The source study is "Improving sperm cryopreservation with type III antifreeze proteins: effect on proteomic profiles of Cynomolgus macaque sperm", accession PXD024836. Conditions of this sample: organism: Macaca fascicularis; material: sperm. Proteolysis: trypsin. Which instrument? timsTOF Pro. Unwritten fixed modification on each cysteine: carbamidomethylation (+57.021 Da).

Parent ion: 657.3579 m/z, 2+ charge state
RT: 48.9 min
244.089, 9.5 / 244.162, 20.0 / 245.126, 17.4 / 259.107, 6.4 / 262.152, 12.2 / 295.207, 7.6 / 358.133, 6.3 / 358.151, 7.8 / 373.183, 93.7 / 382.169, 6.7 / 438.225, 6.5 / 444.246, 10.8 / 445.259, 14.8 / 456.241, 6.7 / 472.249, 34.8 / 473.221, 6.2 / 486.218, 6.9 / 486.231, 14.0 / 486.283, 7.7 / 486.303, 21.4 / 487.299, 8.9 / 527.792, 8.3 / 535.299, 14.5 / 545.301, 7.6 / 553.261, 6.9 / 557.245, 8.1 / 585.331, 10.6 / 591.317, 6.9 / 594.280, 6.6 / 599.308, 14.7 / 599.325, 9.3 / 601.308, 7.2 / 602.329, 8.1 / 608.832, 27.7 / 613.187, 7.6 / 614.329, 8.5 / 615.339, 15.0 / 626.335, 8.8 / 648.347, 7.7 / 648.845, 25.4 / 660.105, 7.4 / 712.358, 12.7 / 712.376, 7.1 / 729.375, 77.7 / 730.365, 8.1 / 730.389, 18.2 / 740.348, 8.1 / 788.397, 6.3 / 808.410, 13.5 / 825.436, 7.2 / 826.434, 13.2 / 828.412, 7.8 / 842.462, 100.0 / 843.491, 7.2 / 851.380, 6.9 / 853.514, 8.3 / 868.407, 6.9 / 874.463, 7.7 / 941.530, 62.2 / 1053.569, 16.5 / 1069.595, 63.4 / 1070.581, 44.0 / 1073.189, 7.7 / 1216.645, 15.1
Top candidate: PFQVINEGGKPK
Confidence: confident, 99%
Chemical formula: C60H96N16O17; Precursor neutral mass: 1312.701 Da; Residues whose order the peaks leave open: G8-K10, P11-K12
What each peak is:
244.089, 9.5 int(NE) / 244.162, 20.0 y2 / 245.126, 17.4 b2 / 259.107, 6.4 unknown / 262.152, 12.2 unknown / 295.207, 7.6 unknown / 358.133, 6.3 int(NEGG) / 358.151, 7.8 unknown / 373.183, 93.7 b3 / 382.169, 6.7 unknown / 438.225, 6.5 unknown / 444.246, 10.8 unknown / 445.259, 14.8 unknown / 456.241, 6.7 int(VINE) / 472.249, 34.8 b4 / 473.221, 6.2 unknown / 486.218, 6.9 unknown / 486.231, 14.0 unknown / 486.283, 7.7 unknown / 486.303, 21.4 y5 / 487.299, 8.9 unknown / 527.792, 8.3 unknown / 535.299, 14.5 y10++ / 545.301, 7.6 unknown / 553.261, 6.9 unknown / 557.245, 8.1 unknown / 585.331, 10.6 b5 / 591.317, 6.9 unknown / 594.280, 6.6 unknown / 599.308, 14.7 unknown / 599.325, 9.3 unknown / 601.308, 7.2 unknown / 602.329, 8.1 unknown / 608.832, 27.7 y11++ / 613.187, 7.6 unknown / 614.329, 8.5 unknown / 615.339, 15.0 y6 / 626.335, 8.8 unknown / 648.347, 7.7 p-H2O++ / 648.845, 25.4 p-NH3++ / 660.105, 7.4 unknown / 712.358, 12.7 y7-NH3 / 712.376, 7.1 unknown / 729.375, 77.7 y7 / 730.365, 8.1 unknown / 730.389, 18.2 unknown / 740.348, 8.1 unknown / 788.397, 6.3 unknown / 808.410, 13.5 unknown / 825.436, 7.2 y8-NH3 / 826.434, 13.2 unknown / 828.412, 7.8 b7 / 842.462, 100.0 y8 / 843.491, 7.2 unknown / 851.380, 6.9 unknown / 853.514, 8.3 unknown / 868.407, 6.9 b8-NH3 / 874.463, 7.7 unknown / 941.530, 62.2 y9 / 1053.569, 16.5 unknown / 1069.595, 63.4 y10 / 1070.581, 44.0 unknown / 1073.189, 7.7 unknown / 1216.645, 15.1 y11